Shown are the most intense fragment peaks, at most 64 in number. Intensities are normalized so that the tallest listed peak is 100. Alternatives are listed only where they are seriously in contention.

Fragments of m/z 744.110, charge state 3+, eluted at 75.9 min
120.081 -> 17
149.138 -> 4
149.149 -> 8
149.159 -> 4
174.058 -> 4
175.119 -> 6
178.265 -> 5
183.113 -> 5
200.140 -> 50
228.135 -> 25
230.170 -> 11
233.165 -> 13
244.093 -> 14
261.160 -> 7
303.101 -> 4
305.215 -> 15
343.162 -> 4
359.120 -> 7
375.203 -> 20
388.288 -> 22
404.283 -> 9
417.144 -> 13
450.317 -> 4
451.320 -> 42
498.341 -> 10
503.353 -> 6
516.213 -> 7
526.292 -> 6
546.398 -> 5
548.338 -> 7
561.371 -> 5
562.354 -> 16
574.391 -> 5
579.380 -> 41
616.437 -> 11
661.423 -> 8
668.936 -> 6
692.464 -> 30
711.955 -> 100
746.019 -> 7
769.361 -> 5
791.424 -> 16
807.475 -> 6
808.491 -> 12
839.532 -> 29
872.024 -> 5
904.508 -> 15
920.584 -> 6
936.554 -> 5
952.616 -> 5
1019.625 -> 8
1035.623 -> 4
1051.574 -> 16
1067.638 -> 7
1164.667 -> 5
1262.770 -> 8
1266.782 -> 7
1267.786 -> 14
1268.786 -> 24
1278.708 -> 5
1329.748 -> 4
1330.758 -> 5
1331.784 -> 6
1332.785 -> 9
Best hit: NIFLK[+304.2071]DQDIFIQK[+304.2071]
Match probability: 99%
Modified residues: a TMTpro tag on K5 and a TMTpro tag on K13
Explained intensity: 45%
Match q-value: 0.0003
Protein: Biliverdin reductase A (Blvra, Q9CY64)
Location: 248-260
Protein's organism: Mus musculus
Stretches of unproven order: N1-I2
Assignments: 200.140 a2, 451.320 y1, 579.380 y2, 692.464 y3, 839.532 y4, 228.135 b2, 375.203 b3, 120.081 immonium F, 791.424 internal K[+304.2071]DQD, 562.354 y2-17, 305.215 intact tag, 808.491 internal FLK[+304.2071]D, 661.423 internal LK[+304.2071]D, 359.120 internal DQD, 1067.638 y6, 920.584 b5, 872.024 y9^2+, 952.616 y5, 561.371 y2-18, 1278.708 b8, 1035.623 b6

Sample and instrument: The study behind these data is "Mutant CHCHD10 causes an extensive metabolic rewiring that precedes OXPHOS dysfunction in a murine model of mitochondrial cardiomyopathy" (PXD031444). The biological source of the sample is Mus musculus. Recorded for this sample: material: heart. Protease used: trypsin. Spectra were recorded on Orbitrap Fusion Lumos using HCD fragmentation.